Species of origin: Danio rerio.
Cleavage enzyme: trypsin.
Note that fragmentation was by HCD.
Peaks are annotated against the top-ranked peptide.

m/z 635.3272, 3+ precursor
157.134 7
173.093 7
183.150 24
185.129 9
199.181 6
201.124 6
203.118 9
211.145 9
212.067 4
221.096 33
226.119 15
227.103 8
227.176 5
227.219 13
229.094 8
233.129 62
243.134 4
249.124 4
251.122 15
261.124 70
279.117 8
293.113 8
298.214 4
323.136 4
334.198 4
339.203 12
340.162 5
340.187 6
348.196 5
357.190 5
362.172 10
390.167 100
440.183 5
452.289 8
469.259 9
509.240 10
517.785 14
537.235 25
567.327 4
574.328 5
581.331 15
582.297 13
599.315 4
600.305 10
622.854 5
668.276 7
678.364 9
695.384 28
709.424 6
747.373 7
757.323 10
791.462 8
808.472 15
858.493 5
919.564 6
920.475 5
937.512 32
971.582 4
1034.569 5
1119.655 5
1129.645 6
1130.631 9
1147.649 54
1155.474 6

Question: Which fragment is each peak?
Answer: 212.067 b2-NH3+; 221.096 y2+; 229.094 b2+; 339.203 int(PQL); 340.162 b3-NH3+; 340.187 int(LEP); 348.196 b6++; 357.190 b3+; 390.167 int(PYE); 440.183 int(YEF); 452.289 int(PQLL); 469.259 b8++; 517.785 b9++; 537.235 int(PYEF); 574.328 b10++; 581.331 int(PQLLE); 582.297 b5+; 600.305 int(PIPYE); 622.854 b11++; 668.276 int(PYEFM); 678.364 b6-NH3+; 695.384 b6+; 747.373 int(PIPYEF); 757.323 y6+; 808.472 b7+; 937.512 b8+; 1034.569 b9+; 1119.655 a10+; 1129.645 b10-H2O+; 1130.631 b10-NH3+; 1147.649 b10+

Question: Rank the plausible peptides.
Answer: NNKPQLLEPIPYEFMA - 0.99

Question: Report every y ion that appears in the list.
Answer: y2 and y6.

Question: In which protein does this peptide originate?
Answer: Large ribosomal subunit protein eL21 (rpl21, Q6IQQ0), residues 145 to 160.

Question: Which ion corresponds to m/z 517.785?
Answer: Peak m/z 517.785 -> b9++: the first 9 residues (NNKPQLLEP), charge 2+.